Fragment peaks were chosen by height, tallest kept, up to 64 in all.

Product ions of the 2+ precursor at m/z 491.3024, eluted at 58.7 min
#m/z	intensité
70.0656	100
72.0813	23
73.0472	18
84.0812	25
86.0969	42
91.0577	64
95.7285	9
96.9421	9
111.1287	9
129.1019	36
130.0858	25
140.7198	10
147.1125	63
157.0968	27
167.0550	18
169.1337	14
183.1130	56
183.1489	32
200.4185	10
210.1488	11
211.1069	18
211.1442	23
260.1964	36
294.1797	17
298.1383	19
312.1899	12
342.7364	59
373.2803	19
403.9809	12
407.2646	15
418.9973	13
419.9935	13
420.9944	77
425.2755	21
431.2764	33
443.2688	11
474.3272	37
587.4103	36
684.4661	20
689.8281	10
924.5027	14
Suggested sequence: [-17.0265]-QVSPLTLLK, 99%
Modifications: cyclisation to pyroglutamate on the N-terminus
Chemical formula: C46H80N10O13
Matched intensity: 64%
Bonds covered: 7 of 8
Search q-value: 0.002
From protein: Alpha-2-antiplasmin (SERPINF2, P08697)
Taxon: Homo sapiens
Measured neutral mass: 980.590 Da
Stretches of unproven order: Q1-V2
Assignments: 70.0656 -> imm P | 72.0813 -> imm V | 84.0812 -> imm K-NH3 | 86.0969 -> imm L/I | 129.1019 -> y1-H2O | 130.0858 -> y1-NH3 | 147.1125 -> y1 | 183.1130 -> a2 | 183.1489 -> internal PL-CO | 211.1069 -> b2 | 211.1442 -> internal PL | 260.1964 -> y2 | 294.1797 -> internal PLT-H2O | 298.1383 -> b3 | 312.1899 -> internal PLT | 342.7364 -> y6++ | 373.2803 -> y3 | 425.2755 -> internal PLTL | 474.3272 -> y4 | 587.4103 -> y5 | 684.4661 -> y6

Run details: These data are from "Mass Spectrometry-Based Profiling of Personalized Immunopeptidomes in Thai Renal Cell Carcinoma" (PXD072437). In terms of species, the sample is from Homo sapiens. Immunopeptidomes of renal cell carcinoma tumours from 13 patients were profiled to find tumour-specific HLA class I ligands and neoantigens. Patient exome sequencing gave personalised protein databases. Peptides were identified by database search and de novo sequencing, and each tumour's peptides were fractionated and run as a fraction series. The peptides were analyzed without enzymatic digestion. MS instrument: Q Exactive HF.